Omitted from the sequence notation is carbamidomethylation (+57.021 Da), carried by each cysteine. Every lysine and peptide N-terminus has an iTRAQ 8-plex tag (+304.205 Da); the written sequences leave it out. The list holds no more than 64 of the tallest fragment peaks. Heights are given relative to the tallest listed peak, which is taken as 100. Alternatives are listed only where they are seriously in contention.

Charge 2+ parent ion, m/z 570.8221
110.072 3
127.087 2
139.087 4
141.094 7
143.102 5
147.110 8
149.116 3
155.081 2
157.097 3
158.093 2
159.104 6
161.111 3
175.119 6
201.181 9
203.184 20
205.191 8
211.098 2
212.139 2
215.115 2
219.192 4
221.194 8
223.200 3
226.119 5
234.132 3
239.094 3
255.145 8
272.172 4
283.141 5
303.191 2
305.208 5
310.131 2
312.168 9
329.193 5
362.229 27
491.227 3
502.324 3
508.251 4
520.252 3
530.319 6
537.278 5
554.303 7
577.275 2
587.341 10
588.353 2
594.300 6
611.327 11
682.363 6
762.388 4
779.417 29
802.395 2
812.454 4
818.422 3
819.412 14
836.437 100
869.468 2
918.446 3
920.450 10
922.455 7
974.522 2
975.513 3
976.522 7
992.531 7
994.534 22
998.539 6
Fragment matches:
y1-NH3 158.093
y1 175.119
int. PAG 226.119
y2-NH3 255.145
y2 272.172
int. GPQ 283.141
y3-NH3 312.168
y3 329.193
b1 362.229
a3 502.324
int. PAGPQG 508.251
b3 530.319
y5-NH3 537.278
y5 554.303
b4 587.341
y6-NH3 594.300
y6 611.327
y7 682.363
y8-NH3 762.388
y8 779.417
b6 812.454
b7 869.468
Possible peptides:
1) GPAGPQGPR (prob. 0.98)
Modifications: only the fixed ones; Elemental formula: C42[13C]7H81N16[15N]O14; Theoretical neutral mass: 1139.6354 Da; Error: -5.0 ppm; Explained intensity: 34%; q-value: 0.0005; Precursor neutral mass: 1139.630 Da; Order not fixed by the main ion series: P5-Q6

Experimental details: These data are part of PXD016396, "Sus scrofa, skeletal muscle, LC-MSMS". The sample material stems from Sus scrofa domesticus. The sample: run type: fraction series; strain: Duroc x Landrace x Large White crossbred; material: longissimus dorsi skeletal muscle; multiplexed diets: control (1.31% lysine), lysine deficiency (0.83% lysine), lysine rescue, pooled reference; fraction: 12. Proteins were digested with trypsin. Acquisition details: instrument Orbitrap Fusion, fragmentation HCD.